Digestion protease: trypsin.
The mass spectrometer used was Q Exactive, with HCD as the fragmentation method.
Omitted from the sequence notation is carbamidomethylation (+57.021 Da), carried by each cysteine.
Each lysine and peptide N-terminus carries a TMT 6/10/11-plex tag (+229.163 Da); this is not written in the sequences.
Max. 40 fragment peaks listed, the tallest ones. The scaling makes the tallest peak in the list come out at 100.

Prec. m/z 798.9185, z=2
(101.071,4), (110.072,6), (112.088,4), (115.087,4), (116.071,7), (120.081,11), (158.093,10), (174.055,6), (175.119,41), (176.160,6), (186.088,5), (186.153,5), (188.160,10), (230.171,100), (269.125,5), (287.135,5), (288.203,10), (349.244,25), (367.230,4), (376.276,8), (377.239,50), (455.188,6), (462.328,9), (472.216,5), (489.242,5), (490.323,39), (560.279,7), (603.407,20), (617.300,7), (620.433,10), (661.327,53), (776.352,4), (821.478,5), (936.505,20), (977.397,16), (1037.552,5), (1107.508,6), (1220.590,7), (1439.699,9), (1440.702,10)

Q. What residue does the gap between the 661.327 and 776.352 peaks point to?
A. Here the gap is 115.025, a match for aspartate (D) with its residue mass of 115.027.

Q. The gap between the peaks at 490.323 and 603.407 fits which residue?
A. Observed difference: 113.084. Matching residue: leucine or isoleucine (L/I). Residue mass: 113.084.

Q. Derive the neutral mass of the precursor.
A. (m/z − 1.00728) × 2 = 1595.822 Da.

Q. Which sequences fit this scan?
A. FLIW(+31.99)DTAGQER (fairly confident)

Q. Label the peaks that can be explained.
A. 175.12: y1; 489.24: y4; 560.28: y5; 661.33: y6; 776.35: y7; 1107.51: y9; 1220.59: y10; 377.24: b1; 490.32: b2; 603.41: b3; 821.48: b4; 936.51: b5; 1037.55: b6; 158.09: y1-17; 287.14: y2-17; 472.22: y4-17; 977.40: y8-17; 349.24: a1; 462.33: a2; 186.09: internal GQ; 101.07: immonium Q; 112.09: immonium R-17; 120.08: immonium F; 230.17: whole tag